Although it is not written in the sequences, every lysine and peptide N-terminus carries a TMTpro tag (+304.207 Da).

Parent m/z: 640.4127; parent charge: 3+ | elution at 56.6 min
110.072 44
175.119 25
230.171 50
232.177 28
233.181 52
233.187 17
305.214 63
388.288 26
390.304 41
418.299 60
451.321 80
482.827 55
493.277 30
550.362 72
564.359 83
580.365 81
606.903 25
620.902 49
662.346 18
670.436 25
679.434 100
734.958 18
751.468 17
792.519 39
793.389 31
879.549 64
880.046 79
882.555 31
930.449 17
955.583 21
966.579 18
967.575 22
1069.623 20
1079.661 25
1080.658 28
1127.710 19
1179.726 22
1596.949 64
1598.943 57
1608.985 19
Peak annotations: 451.321 (y1 +K) | 580.365 (y2 +E) | 679.434 (y3 +V) | 792.519 (y4 +I) | 955.583 (y5 +Y) | 1069.623 (y6 +N) | 751.468 (y7^2 +K) | 418.299 (b1 +I) | 482.827 (b3^2 +KN) | 1127.710 (b4 +Y) | 564.359 (b4^2) | 620.902 (b5^2 +I) | 670.436 (b6^2 +V) | 734.958 (b7^2 +E) | 390.304 (a1) | 305.214 (intact tag)
Call: IKNYIVEK 0.99
Modifications: only the fixed ones; Molecular formula: C71[13C]21H154N14[15N]6O22; Calculated monoisotopic mass: 1918.2073 Da; Intensity explained: 47%; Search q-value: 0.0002; Precursor neutral mass: 1918.216 Da; Order not shown by the fragments: none

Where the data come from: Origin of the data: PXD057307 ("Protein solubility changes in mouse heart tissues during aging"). Sampled organism(s): Mus musculus. The sample: material: heart tissue; fraction: 40. Peptides were generated by digestion with trypsin. Setup: Q Exactive HF, HCD.